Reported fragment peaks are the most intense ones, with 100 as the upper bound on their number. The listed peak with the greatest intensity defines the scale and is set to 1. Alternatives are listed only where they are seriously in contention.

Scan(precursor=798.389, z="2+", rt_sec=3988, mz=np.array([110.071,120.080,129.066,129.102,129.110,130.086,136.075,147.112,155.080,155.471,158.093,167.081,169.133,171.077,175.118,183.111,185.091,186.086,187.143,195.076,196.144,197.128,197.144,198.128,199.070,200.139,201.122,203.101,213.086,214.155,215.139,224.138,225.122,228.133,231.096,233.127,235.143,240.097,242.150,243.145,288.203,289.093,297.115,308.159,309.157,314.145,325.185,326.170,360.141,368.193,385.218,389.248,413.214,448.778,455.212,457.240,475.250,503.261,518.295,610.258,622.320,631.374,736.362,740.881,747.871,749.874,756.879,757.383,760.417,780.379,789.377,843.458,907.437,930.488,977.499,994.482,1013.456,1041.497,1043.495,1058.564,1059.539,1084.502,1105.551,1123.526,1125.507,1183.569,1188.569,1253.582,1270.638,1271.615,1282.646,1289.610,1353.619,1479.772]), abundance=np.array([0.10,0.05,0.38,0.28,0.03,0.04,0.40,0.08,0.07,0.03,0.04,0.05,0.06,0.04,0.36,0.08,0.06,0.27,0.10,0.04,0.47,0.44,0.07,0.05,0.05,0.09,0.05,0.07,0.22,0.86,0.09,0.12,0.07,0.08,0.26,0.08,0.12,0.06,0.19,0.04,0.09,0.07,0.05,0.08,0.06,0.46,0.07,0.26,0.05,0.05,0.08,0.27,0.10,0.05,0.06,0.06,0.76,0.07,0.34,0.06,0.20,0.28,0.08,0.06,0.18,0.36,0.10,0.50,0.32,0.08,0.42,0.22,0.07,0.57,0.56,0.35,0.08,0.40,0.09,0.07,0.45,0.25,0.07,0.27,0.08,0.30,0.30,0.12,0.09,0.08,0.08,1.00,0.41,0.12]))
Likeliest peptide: GQQVVANYNFPGSSK (confidence 90%)
Modified residues: none
Chemical formula: C70H106N20O23
Matched intensity: 23%
Bonds covered: 9 of 14
Annotation: 147.112 is y_1, 475.250 is y_5, 622.320 is y_6, 736.362 is y_7, 1013.456 is y_9, 1084.502 is y_10, 1183.569 is y_11, 1282.646 is y_12, 186.086 is b_2, 314.145 is b_3, 413.214 is b_4, 129.102 is y_1-H2O, 130.086 is y_1-NH3, 457.240 is y_5-H2O, 297.115 is b_3-NH3, 158.093 is a_2, 385.218 is a_4, 789.377 is parent-H2O++, 120.080 is Imm-F, 136.075 is Imm-Y
Probable co-eluting peptide: QITEESM(+15.99)EIETIR (2+, m/z 797.89): 175.118 is y_1, 242.150 is b_2, 288.203 is y_2, 389.248 is y_3, 518.295 is y_4, 631.374 is y_5, 760.417 is y_6, 994.482 is y_8, 1123.526 is y_9, 1353.619 is y_11

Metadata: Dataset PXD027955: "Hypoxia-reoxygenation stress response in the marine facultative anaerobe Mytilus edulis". Sample from Mytilus edulis. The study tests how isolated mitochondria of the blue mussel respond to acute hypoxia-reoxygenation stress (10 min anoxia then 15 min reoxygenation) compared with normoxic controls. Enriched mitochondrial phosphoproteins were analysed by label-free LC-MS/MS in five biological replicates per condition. Sample details: material: digestive gland mitochondria; extract: phosphoprotein enrichment; treatment: hypoxia-reoxygenation (10 min anoxia, 15 min reoxygenation). Proteolysis was carried out with trypsin. The instrument used was Q Exactive.